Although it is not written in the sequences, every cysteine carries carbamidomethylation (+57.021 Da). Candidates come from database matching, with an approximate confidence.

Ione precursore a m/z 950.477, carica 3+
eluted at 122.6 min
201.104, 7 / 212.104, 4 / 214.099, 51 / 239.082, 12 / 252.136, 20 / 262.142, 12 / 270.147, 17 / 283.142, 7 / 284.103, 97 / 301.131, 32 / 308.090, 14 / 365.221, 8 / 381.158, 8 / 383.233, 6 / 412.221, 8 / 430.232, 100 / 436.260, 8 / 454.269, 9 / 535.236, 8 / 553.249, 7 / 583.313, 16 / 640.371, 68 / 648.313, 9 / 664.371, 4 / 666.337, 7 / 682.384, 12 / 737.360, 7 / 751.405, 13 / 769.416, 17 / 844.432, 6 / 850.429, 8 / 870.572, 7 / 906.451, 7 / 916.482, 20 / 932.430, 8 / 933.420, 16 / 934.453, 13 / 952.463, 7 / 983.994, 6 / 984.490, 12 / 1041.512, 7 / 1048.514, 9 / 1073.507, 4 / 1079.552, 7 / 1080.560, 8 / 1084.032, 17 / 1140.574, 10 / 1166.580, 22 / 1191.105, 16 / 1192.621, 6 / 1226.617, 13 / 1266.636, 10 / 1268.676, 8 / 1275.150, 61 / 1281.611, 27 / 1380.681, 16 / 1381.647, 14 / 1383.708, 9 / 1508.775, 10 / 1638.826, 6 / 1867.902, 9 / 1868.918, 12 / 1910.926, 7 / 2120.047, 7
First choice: WNPATLAEVTEEKVDSYFEPLPADK, 99%
Formula: C130H193N29O43
Calculated mass: 2848.3807 Da
Bond coverage: 18 of 24
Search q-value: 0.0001
Species: Ixodes scapularis
Fragment ions: 262.142: y2 +DK; 430.232: y4 +PA; 640.371: y6 +PL; 769.416: y7 +E; 916.482: y8 +F; 1079.552: y9 +Y; 1166.580: y10 +S; 1281.611: y11 +D; 1380.681: y12 +V; 1508.775: y13 +K; 1867.902: y16 +TEE; 934.453: y16^2+; 983.994: y17^2+ +V; 1048.514: y18^2+ +E; 1084.032: y19^2+ +A; 1140.574: y20^2+ +L; 1191.105: y21^2+ +T; 1226.617: y22^2+ +A; 1275.150: y23^2+ +P; 850.429: y23^3+; 301.131: b2 +WN; 412.221: y4-H2O; 751.405: y7-H2O; 1266.636: y23-NH3^2+; 284.103: b2-NH3; 381.158: b3-NH3; 553.249: b5-NH3; 666.337: b6-NH3; 737.360: b7-NH3; 212.104: int. NP; 252.136: int. PAT-H2O; 270.147: int. PAT; 283.142: int. NPA; 383.233: int. PATL; 454.269: int. PATLA; 583.313: int. PATLAE; 984.490: y17^2+ 13C; 1080.560: y9 13C; 1868.918: y16 13C

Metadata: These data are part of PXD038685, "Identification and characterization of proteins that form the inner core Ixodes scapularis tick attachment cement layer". Species in the dataset: Ixodes scapularis and Oryctolagus cuniculus. Recorded for this sample: extract: urea protein extract, trypsin digest. Digested with trypsin. These spectra were measured on Q Exactive HF.